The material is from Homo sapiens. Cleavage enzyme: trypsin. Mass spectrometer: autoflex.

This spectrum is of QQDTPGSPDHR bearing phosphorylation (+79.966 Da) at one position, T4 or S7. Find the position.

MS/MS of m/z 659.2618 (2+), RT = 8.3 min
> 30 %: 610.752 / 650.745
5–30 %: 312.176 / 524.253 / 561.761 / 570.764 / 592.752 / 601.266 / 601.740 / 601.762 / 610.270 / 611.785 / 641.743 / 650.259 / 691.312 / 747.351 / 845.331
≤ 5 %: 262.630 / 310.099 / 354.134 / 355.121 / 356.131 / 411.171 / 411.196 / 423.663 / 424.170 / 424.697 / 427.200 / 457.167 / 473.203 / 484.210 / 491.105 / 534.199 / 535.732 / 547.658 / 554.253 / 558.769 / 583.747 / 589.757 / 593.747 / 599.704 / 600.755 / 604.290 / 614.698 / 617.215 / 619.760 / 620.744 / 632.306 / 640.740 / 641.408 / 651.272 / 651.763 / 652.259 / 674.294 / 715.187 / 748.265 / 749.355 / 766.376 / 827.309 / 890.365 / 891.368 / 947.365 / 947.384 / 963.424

QQDTPGS(ph)PDHR, with S7 as the site. b4 at 473.203, y6 at 748.265 and y7 at 845.331 can be explained by S7 but not by T4.

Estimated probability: 99%
Marked peaks: 650.745 precursor-NH3 2+ | 650.259 precursor-H2O 2+ | 610.270 precursor-H3PO4 2+ | 845.331 y7 | 312.176 y2 | 524.253 y4 | 747.351 y7-H3PO4 | 473.203 b4 | 963.424 y9-H3PO4 | 427.200 y3 | 354.134 b3-H2O | 355.121 b3-NH3 | 748.265 y6 | 827.309 y7-H2O | 424.697 y8-H3PO4 2+